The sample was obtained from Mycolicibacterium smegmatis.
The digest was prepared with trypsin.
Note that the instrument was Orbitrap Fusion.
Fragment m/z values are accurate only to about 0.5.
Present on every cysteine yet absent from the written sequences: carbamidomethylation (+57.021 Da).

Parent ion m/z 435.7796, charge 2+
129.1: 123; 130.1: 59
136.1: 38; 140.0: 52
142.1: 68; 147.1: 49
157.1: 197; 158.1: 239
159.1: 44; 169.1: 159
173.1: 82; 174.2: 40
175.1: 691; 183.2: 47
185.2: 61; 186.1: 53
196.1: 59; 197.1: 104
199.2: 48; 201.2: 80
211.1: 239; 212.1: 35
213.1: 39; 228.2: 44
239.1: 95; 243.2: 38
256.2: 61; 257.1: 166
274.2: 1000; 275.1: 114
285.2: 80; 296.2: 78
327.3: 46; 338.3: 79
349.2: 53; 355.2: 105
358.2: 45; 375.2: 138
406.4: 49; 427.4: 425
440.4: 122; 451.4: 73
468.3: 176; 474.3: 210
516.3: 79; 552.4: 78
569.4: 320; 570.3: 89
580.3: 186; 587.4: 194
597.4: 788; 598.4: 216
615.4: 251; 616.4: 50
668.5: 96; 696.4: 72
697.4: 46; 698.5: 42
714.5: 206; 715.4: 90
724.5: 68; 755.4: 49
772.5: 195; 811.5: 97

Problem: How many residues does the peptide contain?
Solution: The peptide has 7 residues.

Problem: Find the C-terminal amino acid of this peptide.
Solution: It is arginine (R).

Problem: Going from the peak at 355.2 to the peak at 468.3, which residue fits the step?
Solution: With a residue mass of 113.1, leucine or isoleucine (L/I) matches the gap of 113.1.

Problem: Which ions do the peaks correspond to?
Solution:
m/z 129.1: a1
m/z 157.1: y1-18
m/z 158.1: y1-17
m/z 175.1: y1
m/z 228.2: a2
m/z 239.1: b2-17
m/z 257.1: y2-17
m/z 274.2: y2
m/z 327.3: a3
m/z 338.3: b3-17
m/z 355.2: b3
m/z 451.4: b4-17
m/z 468.3: b4
m/z 516.3: y4
m/z 569.4: a5
m/z 580.3: b5-17
m/z 597.4: b5
m/z 615.4: y5
m/z 616.4: y5+i
m/z 668.5: a6
m/z 714.5: y6
m/z 715.4: y6+i

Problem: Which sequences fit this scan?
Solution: RVVIEVR, high, 99%

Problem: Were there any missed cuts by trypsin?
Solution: 1 skipped, after R1.